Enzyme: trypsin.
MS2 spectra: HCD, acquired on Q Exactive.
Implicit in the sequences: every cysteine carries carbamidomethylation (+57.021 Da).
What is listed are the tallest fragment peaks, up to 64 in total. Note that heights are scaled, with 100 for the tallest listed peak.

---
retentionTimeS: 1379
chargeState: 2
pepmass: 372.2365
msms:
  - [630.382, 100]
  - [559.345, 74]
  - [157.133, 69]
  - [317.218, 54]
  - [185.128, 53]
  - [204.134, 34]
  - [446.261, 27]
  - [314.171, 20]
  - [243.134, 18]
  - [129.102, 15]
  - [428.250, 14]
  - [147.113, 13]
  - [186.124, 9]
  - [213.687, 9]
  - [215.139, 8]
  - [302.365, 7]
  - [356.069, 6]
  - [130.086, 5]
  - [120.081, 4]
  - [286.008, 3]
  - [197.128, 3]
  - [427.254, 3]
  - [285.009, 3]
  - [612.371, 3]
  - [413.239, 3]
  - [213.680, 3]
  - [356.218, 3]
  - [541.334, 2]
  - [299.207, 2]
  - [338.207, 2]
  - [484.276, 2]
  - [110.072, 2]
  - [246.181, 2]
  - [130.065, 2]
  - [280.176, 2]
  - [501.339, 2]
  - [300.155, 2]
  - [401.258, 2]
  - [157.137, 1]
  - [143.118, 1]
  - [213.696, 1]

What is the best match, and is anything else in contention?
* IAIELGK (prob. 0.98)

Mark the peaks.
147.113,y1
204.134,y2
317.218,y3
446.261,y4
559.345,y5
280.176,y5++
630.382,y6
185.128,b2
427.254,b4
129.102,y1-H2O
130.086,y1-NH3
186.124,y2-H2O
299.207,y3-H2O
428.250,y4-H2O
541.334,y5-H2O
612.371,y6-H2O
157.133,a2
215.139,int. IE-CO
243.134,int. IE
300.155,int. ELG
314.171,int. AIE
338.207,int. IEL-H2O
356.218,int. IEL
413.239,int. IELG

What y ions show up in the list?
y1, y2, y3, y4, y5 and y6.

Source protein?
histidine kinase (JBJ86_01475, A0AAN5PFK4), residues 261 to 267 (shared; other genes: 4).

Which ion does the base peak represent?
The peak at m/z 630.382 is the ion y6, which here means the last 6 residues (AIELGK), charge 1+.

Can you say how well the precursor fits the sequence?
Calculated m/z: 372.2367; error: -0.6 ppm.